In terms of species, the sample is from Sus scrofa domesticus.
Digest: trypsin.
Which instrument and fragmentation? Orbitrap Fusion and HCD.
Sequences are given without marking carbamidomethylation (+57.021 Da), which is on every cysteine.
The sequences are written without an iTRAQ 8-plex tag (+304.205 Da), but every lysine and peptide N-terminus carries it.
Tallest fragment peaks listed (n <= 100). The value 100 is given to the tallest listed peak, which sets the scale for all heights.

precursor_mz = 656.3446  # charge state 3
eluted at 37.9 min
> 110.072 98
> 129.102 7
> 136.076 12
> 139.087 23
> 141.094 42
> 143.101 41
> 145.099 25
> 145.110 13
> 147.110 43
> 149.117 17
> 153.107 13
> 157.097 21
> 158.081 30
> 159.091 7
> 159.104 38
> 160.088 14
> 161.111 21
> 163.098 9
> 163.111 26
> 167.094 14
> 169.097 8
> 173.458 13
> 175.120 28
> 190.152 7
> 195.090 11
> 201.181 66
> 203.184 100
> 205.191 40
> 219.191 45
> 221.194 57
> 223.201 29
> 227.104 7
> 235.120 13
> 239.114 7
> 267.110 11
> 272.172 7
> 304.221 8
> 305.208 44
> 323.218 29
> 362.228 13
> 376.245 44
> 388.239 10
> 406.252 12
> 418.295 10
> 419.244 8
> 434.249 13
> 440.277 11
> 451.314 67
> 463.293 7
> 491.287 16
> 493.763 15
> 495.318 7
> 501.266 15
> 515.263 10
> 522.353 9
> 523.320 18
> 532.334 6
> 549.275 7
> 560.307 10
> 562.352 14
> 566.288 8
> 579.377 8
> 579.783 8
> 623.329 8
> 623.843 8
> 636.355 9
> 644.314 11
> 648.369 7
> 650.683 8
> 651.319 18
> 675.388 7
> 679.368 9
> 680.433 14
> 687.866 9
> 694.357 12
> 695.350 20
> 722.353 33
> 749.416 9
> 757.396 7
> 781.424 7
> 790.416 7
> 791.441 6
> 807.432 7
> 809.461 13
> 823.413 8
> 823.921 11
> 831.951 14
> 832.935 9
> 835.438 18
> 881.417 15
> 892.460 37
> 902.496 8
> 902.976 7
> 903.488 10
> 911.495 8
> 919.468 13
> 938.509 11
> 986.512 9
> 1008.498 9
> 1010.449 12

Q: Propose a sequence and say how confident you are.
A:
1. WCAIGHEETQK	confident, 99%

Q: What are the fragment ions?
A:
110.072	immonium H
159.091	immonium W
451.314	y1+
463.293	a1+
491.287	b1+
515.263	b6++
562.352	y2-NH3+
579.377	y2+
579.783	b7++
623.329	y8++
644.314	b8++
651.319	b2+
680.433	y3+
694.357	a3+
722.353	b3+
791.441	y4-H2O+
809.461	y4+
835.438	b4+
892.460	b5+
938.509	y5+